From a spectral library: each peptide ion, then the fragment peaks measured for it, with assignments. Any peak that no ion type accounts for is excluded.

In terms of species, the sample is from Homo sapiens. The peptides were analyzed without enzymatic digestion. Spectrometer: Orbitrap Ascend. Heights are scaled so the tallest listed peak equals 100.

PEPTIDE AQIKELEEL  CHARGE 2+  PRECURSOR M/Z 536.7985
132.102|46 <y1>,
243.134|92 <y2-H2O>,
372.176|13 <y3-H2O>,
527.796|16 <parent-H2O++>,
570.326|14 <b5>,
683.411|27 <b6>,
742.401|50 <y6-H2O>,
760.408|28 <y6>,
795.432|13 <b7-NH3>,
812.453|60 <b7>,
873.491|100 <y7>,
941.494|85 <b8>
Chance of being right: 0.85

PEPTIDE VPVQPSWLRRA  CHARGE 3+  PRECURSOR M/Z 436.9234
159.092|20 <Imm-W>,
169.134|14 <a2>,
443.256|10 <y7++>,
1013.566|31 <y8>,
1112.635|53 <y9>,
1209.687|100 <y10>
Chance of being right: 0.98

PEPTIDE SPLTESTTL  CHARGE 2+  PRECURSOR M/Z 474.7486
132.102|100 <y1>,
157.098|39 <a2>,
185.092|31 <b2>,
215.139|24 <y2-H2O>,
233.150|81 <y2>,
280.166|18 <b3-H2O>,
298.177|54 <b3>,
381.214|27 <b4-H2O>,
399.224|43 <b4>,
510.256|70 <b5-H2O>,
528.266|58 <b5>,
597.291|30 <b6-H2O>,
615.300|59 <b6>,
698.335|35 <b7-H2O>,
799.380|42 <b8-H2O>
Chance of being right: 0.99